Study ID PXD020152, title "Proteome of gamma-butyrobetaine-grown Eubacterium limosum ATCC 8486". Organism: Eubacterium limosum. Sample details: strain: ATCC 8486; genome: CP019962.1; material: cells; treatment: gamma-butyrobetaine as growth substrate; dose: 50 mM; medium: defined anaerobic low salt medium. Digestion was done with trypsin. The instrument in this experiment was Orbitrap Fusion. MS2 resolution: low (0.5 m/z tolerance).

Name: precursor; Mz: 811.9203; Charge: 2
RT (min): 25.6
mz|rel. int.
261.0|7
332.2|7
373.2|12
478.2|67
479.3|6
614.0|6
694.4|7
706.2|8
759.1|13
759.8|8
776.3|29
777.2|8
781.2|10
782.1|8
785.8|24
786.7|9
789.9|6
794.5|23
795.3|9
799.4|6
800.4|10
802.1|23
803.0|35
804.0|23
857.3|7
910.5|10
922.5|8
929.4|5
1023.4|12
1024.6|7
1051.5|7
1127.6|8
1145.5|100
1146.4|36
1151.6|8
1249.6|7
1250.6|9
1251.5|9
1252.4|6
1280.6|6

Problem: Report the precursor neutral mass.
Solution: In daltons, 1621.826, from (m/z − 1.00728) × 2.

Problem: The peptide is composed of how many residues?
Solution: 14 amino acid residues.

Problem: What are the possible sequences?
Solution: KTLEQLSETDPYAK, 99%

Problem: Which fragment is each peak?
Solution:
1145.5 b10
478.2 y4
1146.4 b10 M+1
803.0 parent-H2O(2+)
1023.4 y9
910.5 y8
800.4 b7
1151.6 y10
1127.6 b10-H2O
694.4 y6
479.3 y4 M+1
1280.6 y11
929.4 b8

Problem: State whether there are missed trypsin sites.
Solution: Yes, 1: after K1.

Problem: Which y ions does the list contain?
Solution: y4, y6, y8, y9, y10 and y11.

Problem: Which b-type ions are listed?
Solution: b7, b8 and b10.

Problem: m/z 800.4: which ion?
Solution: That's b7 at m/z 800.4, in other words the first 7 residues (KTLEQLS), charge 1+.